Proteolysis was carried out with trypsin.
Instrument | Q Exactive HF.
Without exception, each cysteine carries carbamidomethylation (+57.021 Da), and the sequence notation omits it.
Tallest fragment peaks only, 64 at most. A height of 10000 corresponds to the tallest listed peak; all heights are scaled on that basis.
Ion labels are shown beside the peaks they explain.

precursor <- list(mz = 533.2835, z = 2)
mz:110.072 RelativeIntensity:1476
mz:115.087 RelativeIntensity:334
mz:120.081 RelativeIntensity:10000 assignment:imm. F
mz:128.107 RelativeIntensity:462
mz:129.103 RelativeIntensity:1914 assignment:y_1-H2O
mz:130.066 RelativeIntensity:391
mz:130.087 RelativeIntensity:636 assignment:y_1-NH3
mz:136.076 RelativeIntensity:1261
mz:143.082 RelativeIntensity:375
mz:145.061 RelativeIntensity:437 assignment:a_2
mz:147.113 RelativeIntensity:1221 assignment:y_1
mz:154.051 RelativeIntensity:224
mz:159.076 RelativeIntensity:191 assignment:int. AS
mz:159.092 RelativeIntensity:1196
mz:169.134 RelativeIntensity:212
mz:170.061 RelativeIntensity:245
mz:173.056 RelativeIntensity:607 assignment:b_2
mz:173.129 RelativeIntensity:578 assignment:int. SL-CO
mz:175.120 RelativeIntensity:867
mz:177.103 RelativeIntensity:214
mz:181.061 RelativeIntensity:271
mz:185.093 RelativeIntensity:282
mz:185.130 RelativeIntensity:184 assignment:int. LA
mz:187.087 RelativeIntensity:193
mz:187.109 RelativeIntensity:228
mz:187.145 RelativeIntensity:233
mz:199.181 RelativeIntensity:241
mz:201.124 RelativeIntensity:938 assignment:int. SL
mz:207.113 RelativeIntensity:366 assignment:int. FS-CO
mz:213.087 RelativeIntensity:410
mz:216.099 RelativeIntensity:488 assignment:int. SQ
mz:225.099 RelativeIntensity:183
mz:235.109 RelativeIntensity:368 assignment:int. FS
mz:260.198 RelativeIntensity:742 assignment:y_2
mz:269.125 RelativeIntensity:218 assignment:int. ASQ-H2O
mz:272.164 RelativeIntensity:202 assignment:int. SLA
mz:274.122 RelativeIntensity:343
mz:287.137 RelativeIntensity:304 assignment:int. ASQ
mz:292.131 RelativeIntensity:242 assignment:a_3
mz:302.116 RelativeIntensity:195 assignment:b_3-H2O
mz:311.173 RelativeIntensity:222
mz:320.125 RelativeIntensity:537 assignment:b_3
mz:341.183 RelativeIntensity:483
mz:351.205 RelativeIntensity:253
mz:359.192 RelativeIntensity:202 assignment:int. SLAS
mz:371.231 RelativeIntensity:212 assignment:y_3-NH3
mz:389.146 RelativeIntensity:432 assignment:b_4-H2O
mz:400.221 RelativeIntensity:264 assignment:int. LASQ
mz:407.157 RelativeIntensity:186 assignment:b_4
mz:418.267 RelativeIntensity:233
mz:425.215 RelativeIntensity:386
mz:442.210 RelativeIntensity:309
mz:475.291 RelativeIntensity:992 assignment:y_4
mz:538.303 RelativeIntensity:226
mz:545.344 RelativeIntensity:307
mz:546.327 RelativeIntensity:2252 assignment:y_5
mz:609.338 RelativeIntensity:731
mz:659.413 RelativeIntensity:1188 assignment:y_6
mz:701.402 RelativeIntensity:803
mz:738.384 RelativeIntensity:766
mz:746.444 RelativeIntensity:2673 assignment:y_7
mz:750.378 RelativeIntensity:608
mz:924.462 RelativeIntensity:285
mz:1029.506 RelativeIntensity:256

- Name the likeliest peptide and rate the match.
  #1 DGFSLASQLK (very strong, 99%)